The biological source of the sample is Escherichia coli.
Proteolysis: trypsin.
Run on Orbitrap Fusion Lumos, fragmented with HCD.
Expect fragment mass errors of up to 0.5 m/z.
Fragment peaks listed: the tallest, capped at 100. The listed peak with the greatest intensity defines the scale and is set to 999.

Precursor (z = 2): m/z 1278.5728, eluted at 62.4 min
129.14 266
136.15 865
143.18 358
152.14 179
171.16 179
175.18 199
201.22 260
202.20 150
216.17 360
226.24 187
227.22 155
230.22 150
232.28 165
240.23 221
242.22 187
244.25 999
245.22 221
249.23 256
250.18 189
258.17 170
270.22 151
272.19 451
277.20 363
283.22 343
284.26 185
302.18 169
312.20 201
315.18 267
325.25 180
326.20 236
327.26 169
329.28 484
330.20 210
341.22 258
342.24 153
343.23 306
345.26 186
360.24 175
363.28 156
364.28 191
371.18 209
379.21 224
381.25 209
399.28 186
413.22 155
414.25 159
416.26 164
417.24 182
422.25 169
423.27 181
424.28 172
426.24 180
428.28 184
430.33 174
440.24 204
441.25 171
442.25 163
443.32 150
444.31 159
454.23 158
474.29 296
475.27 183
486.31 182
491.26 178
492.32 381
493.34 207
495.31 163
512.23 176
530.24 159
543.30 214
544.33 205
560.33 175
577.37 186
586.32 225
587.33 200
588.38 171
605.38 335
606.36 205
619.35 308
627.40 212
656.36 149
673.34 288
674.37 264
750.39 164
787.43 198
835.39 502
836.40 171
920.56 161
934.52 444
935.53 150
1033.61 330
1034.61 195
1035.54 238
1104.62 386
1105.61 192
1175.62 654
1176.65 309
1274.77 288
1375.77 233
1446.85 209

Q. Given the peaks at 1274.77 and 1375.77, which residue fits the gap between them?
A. It works out to 101.00, which fits threonine (T) (residue mass 101.05).

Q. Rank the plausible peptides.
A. AAEVDDADYC[Carbamidomethyl]ATVAAVVSEQMQGR
Conf.: confident
Other candidates: none in contention

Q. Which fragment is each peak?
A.
m/z 136.15: imm(Y)
m/z 143.18: b2
m/z 175.18: y1
m/z 232.28: y2
m/z 244.25: a3
m/z 272.19: b3
m/z 343.23: a4 or y3-NH3
m/z 360.24: y3
m/z 371.18: b4
m/z 474.29: y4-NH3
m/z 486.31: b5
m/z 491.26: y4
m/z 619.35: y5
m/z 787.43: b8
m/z 835.39: y7
m/z 836.40: y7 iso1
m/z 934.52: y8
m/z 935.53: y8 iso1
m/z 1033.61: y9
m/z 1034.61: y9 iso1
m/z 1104.62: y10
m/z 1105.61: y10 iso1
m/z 1175.62: y11
m/z 1176.65: y11 iso1
m/z 1274.77: y12
m/z 1375.77: y13
m/z 1446.85: y14